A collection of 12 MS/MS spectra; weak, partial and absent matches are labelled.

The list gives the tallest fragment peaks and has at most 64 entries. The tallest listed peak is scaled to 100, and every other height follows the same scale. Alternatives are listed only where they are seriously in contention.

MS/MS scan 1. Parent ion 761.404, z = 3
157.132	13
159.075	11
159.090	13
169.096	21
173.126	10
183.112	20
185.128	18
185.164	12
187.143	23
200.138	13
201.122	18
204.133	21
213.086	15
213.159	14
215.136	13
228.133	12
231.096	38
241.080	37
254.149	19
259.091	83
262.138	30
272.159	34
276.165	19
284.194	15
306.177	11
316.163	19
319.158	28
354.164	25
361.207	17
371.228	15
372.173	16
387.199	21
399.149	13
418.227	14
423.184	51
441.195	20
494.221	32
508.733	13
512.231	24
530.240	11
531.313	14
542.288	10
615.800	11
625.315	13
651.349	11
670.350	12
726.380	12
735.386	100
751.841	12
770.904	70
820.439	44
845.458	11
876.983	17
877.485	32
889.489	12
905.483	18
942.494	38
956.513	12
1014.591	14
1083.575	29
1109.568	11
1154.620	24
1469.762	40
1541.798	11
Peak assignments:
  157.13 int. AL-CO
  159.08 int. SA
  169.10 int. AP
  173.13 int. LS-CO
  183.11 int. LS-H2O
  185.13 int. AL
  185.16 int. LV-CO
  200.14 int. QV-CO
  201.12 int. LS
  204.13 y1
  213.16 int. LV
  228.13 int. QV
  231.10 a2
  241.08 b2-H2O
  254.15 int. LSA-H2O
  259.09 b2
  272.16 int. LSA
  284.19 int. ALV
  316.16 int. PAF
  319.16 y2
  354.16 b3-H2O
  371.23 int. SALV
  372.17 b3
  387.20 int. APAF
  418.23 y3
  441.20 b4-H2O
  512.23 b5-H2O
  530.24 b5
  531.31 y4
  542.29 y9++
  625.32 b6-H2O
  651.35 y11++
  726.38 y13-H2O++
  735.39 y13++
  770.90 y14++
  820.44 y15++
  845.46 y7
  876.98 y16++
  877.49 y16++ isotope
  1083.58 y9
  1154.62 y10
  1469.76 y13
Matches:
1. EELSALVAPAFAHTSQVLVDK[Carbamidomethyl] (confidence 0.60)
2. EELSALVAPAFAHTSQVLVD[Carbamidomethyl]K (confidence 0.10)
The site of the modification is ambiguous.
Observed mass: 2281.190 Da

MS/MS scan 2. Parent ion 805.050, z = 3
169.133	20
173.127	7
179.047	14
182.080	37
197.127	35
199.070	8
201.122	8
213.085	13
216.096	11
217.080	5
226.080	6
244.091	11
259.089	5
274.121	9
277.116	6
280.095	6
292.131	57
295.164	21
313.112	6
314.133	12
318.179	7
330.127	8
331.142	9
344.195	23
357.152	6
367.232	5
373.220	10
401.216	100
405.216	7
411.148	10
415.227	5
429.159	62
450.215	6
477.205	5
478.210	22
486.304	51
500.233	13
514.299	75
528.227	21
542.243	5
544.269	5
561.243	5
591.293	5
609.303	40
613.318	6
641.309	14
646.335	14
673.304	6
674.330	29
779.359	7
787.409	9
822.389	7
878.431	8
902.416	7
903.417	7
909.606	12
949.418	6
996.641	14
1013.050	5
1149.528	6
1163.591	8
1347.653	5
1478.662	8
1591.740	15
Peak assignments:
  182.08 y1
  295.16 y2
  415.23 b4
  544.27 b5
  673.30 b6
  822.39 y7
  902.42 b16++
  949.42 b8
  1149.53 b10
  1478.66 b13
  1591.74 b14
Matches:
1. GTKQEEFESIEEALPDTDVLY (confidence 0.90)
Theoretical neutral mass: 2412.1220 Da
Share of listed intensity explained: 12%
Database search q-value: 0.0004
Observed mass: 2412.128 Da
Cleavage: one end was not made by the enzyme
Order not fixed by the main ion series: G1-Q4, F7-E8, S9-I10, E11-A13, P15-D16, T17-V19

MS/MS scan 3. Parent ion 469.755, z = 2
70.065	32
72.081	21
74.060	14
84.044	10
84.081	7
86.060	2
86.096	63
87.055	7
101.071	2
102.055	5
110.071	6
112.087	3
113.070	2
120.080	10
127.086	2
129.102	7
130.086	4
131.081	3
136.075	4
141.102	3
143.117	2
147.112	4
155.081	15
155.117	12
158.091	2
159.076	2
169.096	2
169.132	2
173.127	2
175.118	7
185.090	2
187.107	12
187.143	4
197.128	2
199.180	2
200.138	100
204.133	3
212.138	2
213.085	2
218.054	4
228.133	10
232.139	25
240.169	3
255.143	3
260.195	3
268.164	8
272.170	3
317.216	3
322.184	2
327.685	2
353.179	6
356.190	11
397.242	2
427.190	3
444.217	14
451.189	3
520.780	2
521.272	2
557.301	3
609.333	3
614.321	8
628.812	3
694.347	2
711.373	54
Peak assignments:
  70.07 imm P
  86.10 imm L/I
  87.06 a1
  112.09 imm R-NH3
  127.09 int. PG-CO
  155.08 int. PG
  158.09 y1-NH3
  175.12 y1
  185.09 int. PD-CO
  200.14 a2
  213.09 int. PD
  228.13 b2
  232.14 y2
  268.16 int. IPG
  356.19 y7++
  427.19 y4-NH3
  444.22 y4
  557.30 y5
  614.32 y6
  694.35 y7-NH3
  711.37 y7
Matches:
1. [Carbamidomethyl]-GIPGLPDGR (confidence 0.65)
Observed mass: 937.495 Da

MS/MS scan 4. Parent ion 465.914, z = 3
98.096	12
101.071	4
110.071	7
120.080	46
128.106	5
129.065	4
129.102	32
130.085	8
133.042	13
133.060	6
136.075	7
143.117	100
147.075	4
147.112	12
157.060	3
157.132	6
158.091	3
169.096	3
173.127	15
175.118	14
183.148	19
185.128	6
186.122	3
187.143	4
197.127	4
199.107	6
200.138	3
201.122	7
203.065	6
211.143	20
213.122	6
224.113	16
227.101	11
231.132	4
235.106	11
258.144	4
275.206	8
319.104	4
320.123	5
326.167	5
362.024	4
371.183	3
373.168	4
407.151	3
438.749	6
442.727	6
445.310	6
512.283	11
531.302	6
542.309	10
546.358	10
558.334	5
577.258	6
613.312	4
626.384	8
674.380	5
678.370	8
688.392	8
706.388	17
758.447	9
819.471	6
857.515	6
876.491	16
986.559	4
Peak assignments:
  120.08 imm F
  129.10 y1-H2O
  130.09 y1-NH3
  133.04 imm C(cam)
  143.12 a1
  147.11 y1
  203.07 int. SD
  258.14 b2
  275.21 y2
  319.10 int. C[Carbamidomethyl]TG
  320.12 int. DFG
  373.17 b3
  407.15 int. SDFG
  438.75 y8++
  445.31 y4
  512.28 y9++
  546.36 y5
  577.26 b5
  613.31 y11++
  706.39 y6
  819.47 y7
  876.49 y8
Matches:
1. [Carbamidomethyl]-LSDFGLC[Carbamidomethyl]TGLKK (confidence 0.85)
Theoretical neutral mass: 1394.7228 Da
Share of listed intensity explained: 52%
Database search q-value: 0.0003
Observed mass: 1394.720 Da
Order not fixed by the main ion series: G9-L10

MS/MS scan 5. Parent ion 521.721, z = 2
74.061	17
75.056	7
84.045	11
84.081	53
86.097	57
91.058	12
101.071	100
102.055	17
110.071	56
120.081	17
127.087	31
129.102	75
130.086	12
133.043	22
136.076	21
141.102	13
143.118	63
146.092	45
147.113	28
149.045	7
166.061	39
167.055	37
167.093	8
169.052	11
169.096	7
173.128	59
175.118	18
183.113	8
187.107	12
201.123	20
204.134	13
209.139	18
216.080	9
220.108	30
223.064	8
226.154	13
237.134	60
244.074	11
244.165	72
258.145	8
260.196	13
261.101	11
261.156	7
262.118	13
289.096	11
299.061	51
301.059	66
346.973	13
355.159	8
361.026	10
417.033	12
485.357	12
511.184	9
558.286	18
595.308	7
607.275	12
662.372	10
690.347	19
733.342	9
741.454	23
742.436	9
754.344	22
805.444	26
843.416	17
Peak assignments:
  74.06 imm T
  84.08 imm K-NH3
  101.07 a1
  120.08 imm F
  129.10 y1-H2O
  130.09 y1-NH3
  133.04 imm C(cam)
  147.11 y1
  226.15 y2-H2O
  244.17 y2
  261.10 a2
  289.10 b2
  607.28 y5
  690.35 y6-CH4SO
  754.34 y6
Matches:
1. [Carbamidomethyl]-AC[Carbamidomethyl]FTM[Oxidation]DPK (confidence 0.70)
Observed mass: 1041.427 Da

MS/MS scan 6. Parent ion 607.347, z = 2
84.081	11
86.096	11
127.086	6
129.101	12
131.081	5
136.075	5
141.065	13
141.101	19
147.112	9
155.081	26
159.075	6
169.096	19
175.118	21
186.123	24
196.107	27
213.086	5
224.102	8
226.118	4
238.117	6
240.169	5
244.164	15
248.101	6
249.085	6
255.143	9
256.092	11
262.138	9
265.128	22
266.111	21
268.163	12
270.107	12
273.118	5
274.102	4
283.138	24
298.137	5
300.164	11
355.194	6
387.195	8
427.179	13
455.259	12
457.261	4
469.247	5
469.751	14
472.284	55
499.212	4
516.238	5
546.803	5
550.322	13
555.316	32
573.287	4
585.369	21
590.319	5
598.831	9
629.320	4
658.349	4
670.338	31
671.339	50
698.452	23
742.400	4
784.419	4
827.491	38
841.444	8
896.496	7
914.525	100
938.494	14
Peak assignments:
  86.10 imm L/I
  175.12 y1
  283.14 b2-NH3
  300.16 b2
  387.20 b3
  455.26 y4-NH3
  472.28 y4
  499.21 b4-NH3
  516.24 b4
  550.32 y9++
  585.37 y5
  598.83 prec-NH3++
  629.32 b5
  698.45 y6
  742.40 b6
  827.49 y7
  914.53 y8
Matches:
1. NK[Carbamidomethyl]SELLPTVR (confidence 0.55)
2. [Carbamidomethyl]-NKSELLPTVR (confidence 0.20)
The site of the modification is ambiguous.
Observed mass: 1212.679 Da

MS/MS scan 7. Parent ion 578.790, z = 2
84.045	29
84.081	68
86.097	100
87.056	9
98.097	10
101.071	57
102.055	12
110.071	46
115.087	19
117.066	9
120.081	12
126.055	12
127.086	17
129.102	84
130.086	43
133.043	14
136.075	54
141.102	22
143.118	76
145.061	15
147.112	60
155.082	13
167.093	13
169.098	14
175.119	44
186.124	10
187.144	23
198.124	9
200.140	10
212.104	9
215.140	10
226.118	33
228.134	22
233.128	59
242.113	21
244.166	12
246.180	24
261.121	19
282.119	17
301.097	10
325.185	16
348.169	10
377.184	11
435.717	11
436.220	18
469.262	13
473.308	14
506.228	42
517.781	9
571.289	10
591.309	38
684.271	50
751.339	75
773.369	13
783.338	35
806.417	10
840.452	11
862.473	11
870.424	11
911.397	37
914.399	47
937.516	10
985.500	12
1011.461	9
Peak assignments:
  84.05 imm Q-NH3
  84.08 imm K-NH3
  101.07 imm Q
  110.07 imm H
  129.10 y1-H2O
  130.09 y1-NH3
  147.11 y1
  246.18 y2
  282.12 b2
  473.31 y4
  684.27 b5
  783.34 b6
  911.40 b7
Matches:
1. SH[Carbamidomethyl]WTDVQVK (confidence 0.60)
2. [Carbamidomethyl]-SHWTDVQVK (confidence 0.25)
The site of the modification is ambiguous.
Observed mass: 1155.565 Da

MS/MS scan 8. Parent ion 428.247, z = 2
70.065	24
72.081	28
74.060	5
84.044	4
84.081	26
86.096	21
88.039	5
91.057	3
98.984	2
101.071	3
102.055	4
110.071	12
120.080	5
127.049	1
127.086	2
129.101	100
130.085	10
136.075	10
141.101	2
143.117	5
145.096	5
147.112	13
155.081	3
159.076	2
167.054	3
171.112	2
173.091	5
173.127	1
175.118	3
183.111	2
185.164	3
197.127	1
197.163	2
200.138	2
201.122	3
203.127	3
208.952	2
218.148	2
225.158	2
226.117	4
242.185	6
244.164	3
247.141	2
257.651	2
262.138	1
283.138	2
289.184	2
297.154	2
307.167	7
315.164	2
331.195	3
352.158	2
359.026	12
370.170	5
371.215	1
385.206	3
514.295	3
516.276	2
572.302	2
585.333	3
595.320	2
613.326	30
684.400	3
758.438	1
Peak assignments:
  70.07 imm P
  72.08 imm V
  84.04 imm E-H2O
  84.08 imm K-NH3
  86.10 imm L/I
  102.06 imm E
  127.09 a2
  129.10 y1-H2O
  130.09 y1-NH3
  147.11 y1
  155.08 b2
  200.14 y2-H2O
  201.12 y2-NH3
  218.15 y2
  226.12 b3
  289.18 y3
  385.21 int. ELAA
  758.44 y8
Matches:
1. PGAVELAAK (confidence 0.85)
Theoretical neutral mass: 854.4862 Da
Share of listed intensity explained: 58%
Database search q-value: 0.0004
Observed mass: 854.479 Da
Cleavage: one end was not made by the enzyme
Order not fixed by the main ion series: V4-L6

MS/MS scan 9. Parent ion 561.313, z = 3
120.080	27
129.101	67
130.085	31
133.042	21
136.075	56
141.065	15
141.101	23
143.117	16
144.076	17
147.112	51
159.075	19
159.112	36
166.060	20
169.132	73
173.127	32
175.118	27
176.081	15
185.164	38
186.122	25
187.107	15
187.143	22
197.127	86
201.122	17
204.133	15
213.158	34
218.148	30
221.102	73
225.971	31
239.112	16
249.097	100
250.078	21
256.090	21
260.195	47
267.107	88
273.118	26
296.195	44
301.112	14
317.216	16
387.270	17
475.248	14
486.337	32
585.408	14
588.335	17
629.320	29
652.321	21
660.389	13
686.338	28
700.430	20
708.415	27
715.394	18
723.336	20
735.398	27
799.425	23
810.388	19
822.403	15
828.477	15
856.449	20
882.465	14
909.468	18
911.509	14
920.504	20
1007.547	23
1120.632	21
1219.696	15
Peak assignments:
  120.08 imm F
  129.10 y1-H2O
  130.09 y1-NH3
  147.11 y1
  201.12 y2-NH3
  218.15 y2
  239.11 a2
  249.10 b2-H2O
  267.11 b2
  296.20 int. PVV
  475.25 y4
  588.34 y5
  708.42 y12++
  735.40 y6
  1007.55 y8
  1120.63 y9
  1219.70 y10
Matches:
1. EHPVVISK[Carbamidomethyl]FIQEAK (confidence 0.75)
Observed mass: 1680.917 Da

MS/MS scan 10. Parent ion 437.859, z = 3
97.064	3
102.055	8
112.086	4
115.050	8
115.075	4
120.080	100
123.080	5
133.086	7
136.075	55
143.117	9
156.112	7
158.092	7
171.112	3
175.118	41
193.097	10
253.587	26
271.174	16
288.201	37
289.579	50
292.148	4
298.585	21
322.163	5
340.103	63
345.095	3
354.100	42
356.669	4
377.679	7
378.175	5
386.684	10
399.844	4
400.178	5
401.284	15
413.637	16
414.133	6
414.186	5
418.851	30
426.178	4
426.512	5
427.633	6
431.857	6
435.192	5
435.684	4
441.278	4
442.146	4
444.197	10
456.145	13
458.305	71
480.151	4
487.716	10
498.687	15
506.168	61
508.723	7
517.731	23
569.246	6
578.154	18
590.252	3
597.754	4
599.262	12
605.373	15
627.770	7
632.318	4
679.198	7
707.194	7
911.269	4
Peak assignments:
  102.06 imm E
  112.09 imm R-NH3
  115.05 b2
  120.08 imm F
  136.08 imm Y
  143.12 int. GI-CO
  158.09 y1-NH3
  171.11 int. GI
  175.12 y1
  271.17 y2-NH3
  288.20 y2
  399.84 y9+++
  400.18 y9+++ isotope
  401.28 y3
  418.85 y10+++
  431.86 prec-H2O+++
  435.19 y7-H2O++
  435.68 y7-NH3++
  441.28 y4-NH3
  444.20 y7++
  458.31 y4
  508.72 y8-H2O++
  517.73 y8++
  578.15 b5
  590.25 y9-H2O++
  599.26 y9++
  605.37 y5
  627.77 y10++
  679.20 a6
  707.19 b6
Matches:
1. GGYFDEFGIIR with a calcium ion in place of two protons (+37.947 Da); the site is not settled (confidence 0.90)
Observed mass: 1310.555 Da

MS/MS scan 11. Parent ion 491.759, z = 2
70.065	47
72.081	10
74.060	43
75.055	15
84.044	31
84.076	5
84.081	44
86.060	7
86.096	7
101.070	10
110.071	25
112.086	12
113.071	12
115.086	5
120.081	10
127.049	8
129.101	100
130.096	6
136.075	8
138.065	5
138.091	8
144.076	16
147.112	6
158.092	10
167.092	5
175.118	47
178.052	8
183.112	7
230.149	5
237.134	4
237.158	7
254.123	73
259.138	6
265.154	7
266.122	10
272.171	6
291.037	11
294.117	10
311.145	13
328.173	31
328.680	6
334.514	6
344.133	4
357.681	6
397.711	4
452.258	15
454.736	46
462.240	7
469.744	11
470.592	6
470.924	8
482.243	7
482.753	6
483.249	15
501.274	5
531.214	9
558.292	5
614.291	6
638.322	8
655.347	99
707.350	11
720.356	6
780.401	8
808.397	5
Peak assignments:
  70.07 imm P
  74.06 imm T
  84.04 imm Q-NH3
  101.07 imm Q
  112.09 imm R-NH3
  144.08 a1
  158.09 y1-NH3
  175.12 y1
  259.14 y2-NH3
  311.15 b2-NH3
  328.17 b2
  397.71 y7-NH3++
  482.24 b4
  482.75 prec-H2O++
  483.25 prec-NH3++
  501.27 y4
  558.29 y5
  638.32 y6-NH3
  655.35 y6
  707.35 b6
  780.40 a7
  808.40 b7
Matches:
1. [Carbamidomethyl]-NRPGPQTR (confidence 0.60)
Observed mass: 981.503 Da

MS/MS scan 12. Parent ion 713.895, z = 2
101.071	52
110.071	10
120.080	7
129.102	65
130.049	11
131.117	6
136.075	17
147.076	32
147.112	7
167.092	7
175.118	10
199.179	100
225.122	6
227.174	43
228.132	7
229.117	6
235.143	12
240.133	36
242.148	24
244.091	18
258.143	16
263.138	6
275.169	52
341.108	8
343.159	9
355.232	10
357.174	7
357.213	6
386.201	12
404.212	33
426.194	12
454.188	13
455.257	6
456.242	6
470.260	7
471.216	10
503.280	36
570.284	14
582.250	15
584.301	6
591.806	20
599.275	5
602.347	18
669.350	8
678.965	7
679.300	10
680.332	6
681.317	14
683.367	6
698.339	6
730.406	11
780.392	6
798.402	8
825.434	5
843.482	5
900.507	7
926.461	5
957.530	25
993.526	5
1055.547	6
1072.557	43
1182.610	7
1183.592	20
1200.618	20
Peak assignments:
  101.07 imm Q
  130.05 y1-NH3
  147.08 y1
  199.18 a2
  227.17 b2
  228.13 int. QV
  229.12 int. VE
  242.15 int. LQ
  244.09 int. QD
  258.14 y2-NH3
  275.17 y2
  343.16 int. DGGL
  355.23 b3
  357.17 int. LQD
  357.21 int. VEK
  386.20 y3-H2O
  404.21 y3
  456.24 int. QVVE
  470.26 b4
  503.28 y4
  584.30 b6
  591.81 y11-H2O++
  602.35 y5
  730.41 y6
  825.43 b8
  843.48 y7
  900.51 y8
  957.53 y9
  1072.56 y10
  1182.61 y11-H2O
  1183.59 y11-NH3
  1200.62 y11
Matches:
1. ILQDGGLQVVEKQ (confidence 0.99)
Theoretical neutral mass: 1425.7827 Da
Share of listed intensity explained: 65%
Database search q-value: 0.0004
Observed mass: 1425.775 Da
Cleavage: one end was not made by the enzyme
Order not fixed by the main ion series: none

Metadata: Species of origin: Homo sapiens. The study asks how CAD (trifunctional carbamoyl-phosphate synthase, aspartate transcarbamoylase, dihydroorotase) promotes cancer cell proliferation. FLAG-tagged CAD was affinity-purified from stably expressing HepG2 cells, and co-purifying proteins were identified by tandem mass spectrometry. Sample details: strain: HepG2; material: cell lysate; genotype: stable expression of FLAG-tagged CAD; treatment: pull-down with bait FLAG-CAD; extract: anti-FLAG M2 affinity purification, on-bead tryptic digest. The sample was digested using trypsin. Instrument and fragmentation method: Q Exactive, HCD.